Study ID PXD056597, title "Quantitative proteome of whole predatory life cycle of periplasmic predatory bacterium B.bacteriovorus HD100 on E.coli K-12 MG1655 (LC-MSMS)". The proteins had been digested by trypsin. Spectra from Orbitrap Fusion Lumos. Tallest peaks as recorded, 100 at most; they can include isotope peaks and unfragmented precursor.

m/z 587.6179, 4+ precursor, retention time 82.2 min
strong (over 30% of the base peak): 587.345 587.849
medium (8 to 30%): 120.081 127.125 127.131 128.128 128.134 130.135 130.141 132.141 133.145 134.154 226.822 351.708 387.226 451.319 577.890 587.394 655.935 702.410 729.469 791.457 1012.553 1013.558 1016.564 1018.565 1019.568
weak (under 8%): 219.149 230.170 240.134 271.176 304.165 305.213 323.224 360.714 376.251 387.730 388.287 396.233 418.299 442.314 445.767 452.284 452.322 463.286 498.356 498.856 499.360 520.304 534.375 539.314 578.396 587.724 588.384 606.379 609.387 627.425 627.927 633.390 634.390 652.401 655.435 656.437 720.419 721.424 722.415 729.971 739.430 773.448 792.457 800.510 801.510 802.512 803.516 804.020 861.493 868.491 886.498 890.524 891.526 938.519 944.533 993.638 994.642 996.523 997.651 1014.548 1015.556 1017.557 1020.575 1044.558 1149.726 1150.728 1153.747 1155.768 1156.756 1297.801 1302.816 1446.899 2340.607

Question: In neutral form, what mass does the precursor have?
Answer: A neutral mass of 2346.442 Da follows from (m/z − 1.00728) × 4.

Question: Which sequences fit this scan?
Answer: [+304.2071]-ASGLSAVFGVSALK[+304.2071]K[+304.2071] - 99%

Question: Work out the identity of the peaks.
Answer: y(1) 451.32 | y(2)^2+ 442.31 | y(3)^2+ 498.86 | y(4)^2+ 534.38 | y(5)^2+ 577.89 | y(6)^2+ 627.43 | y(7)^2+ 655.94 | y(8)^2+ 729.47 | b(1) 376.25 | b(2) 463.29 | b(3) 520.30 | b(4) 633.39 | b(5) 720.42 | b(6) 791.46 | b(7) 890.52 | b(5)-H2O 702.41 | b(6)-H2O 773.45 | internal VFG 304.17 | imm F 120.08 | cleaved tag 305.21 | tag reporter 127.13 | tag reporter 127.13 | tag reporter 128.13 | tag reporter 128.13 | tag reporter 130.14 | tag reporter 130.14 | tag reporter 132.14 | tag reporter 133.15 | tag reporter 134.15 | y(1) isotope 452.32 | y(3)^2+ isotope 499.36 | y(5)^2+ isotope 578.40 | y(6)^2+ isotope 627.93 | b(4) isotope 634.39 | y(7)^2+ isotope 656.44 | b(5) isotope 721.42 | y(8)^2+ isotope 729.97 | b(6) isotope 792.46 | b(7) isotope 891.53